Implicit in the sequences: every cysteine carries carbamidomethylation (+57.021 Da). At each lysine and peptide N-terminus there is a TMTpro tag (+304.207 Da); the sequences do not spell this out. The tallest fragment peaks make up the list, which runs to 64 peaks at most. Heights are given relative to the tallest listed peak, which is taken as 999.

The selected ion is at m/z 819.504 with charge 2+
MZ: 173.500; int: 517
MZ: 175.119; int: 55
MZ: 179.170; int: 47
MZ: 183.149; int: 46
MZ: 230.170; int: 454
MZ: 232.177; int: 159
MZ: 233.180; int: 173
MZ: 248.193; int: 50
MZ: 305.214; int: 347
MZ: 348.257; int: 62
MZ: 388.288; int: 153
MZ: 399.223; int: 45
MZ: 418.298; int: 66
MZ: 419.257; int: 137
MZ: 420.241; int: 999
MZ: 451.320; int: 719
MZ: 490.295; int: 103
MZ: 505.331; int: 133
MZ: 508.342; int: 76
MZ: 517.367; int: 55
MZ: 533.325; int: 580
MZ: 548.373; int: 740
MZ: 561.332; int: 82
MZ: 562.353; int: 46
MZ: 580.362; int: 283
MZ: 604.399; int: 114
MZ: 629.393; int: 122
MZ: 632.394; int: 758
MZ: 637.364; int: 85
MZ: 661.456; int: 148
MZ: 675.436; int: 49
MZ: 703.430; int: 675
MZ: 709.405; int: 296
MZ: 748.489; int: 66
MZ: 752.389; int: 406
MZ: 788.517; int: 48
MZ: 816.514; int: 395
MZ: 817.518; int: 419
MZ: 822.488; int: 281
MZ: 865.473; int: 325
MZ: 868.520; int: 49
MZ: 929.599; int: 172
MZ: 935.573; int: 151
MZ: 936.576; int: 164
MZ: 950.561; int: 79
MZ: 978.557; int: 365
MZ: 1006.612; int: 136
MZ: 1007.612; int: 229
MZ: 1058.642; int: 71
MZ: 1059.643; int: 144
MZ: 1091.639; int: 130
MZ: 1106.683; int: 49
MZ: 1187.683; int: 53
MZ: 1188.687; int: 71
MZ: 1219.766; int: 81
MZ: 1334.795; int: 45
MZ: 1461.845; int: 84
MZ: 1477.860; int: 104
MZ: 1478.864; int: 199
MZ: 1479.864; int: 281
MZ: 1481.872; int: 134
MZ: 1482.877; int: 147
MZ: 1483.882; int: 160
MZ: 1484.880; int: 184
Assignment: DLVAILEEK
Confidence: confident
Next best: none
Calculated mass: 1636.9897 Da | Intensity explained: 48% | Bonds covered: 8 of 8 | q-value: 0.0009 | Source protein: Pleckstrin homology and RhoGEF domain containing G1 (Plekhg1, A0ABK0LJM1) | Protein positions: 1088-1096 | Protein's organism: Rattus norvegicus | Measured neutral mass: 1636.993 Da | Order not shown by the fragments: none
Annotated peaks: 305.214 (tag ion) | 420.241 (b(1)+) | 451.320 (y(1)+) | 505.331 (a(2)+) | 533.325 (b(2)+) | 562.353 (y(2)-H2O+) | 580.362 (y(2)+) | 604.399 (a(3)+) | 632.394 (b(3)+) | 675.436 (a(4)+) | 703.430 (b(4)+) | 709.405 (y(3)+) | 788.517 (a(5)+) | 816.514 (b(5)+) | 822.488 (y(4)+) | 929.599 (b(6)+) | 935.573 (y(5)+) | 936.576 (y(5)+ isotope) | 1006.612 (y(6)+) | 1058.642 (b(7)+) | 1187.683 (b(8)+)
Probably co-isolated: NAFDLLLPK/2 at m/z 820.01, with 490.295 (b(2)+) | 548.373 (y(2)+) | 637.364 (b(3)+) | 661.456 (y(3)+) | 752.389 (b(4)+) | 865.473 (b(5)+) | 978.557 (b(6)+) | 1091.639 (b(7)+) | 1188.687 (b(8)+)

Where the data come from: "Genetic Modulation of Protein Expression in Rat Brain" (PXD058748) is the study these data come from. Origin (species): Rattus norvegicus. Digestion enzyme: trypsin. Peptides were fragmented with HCD and the spectra were recorded on Orbitrap Fusion.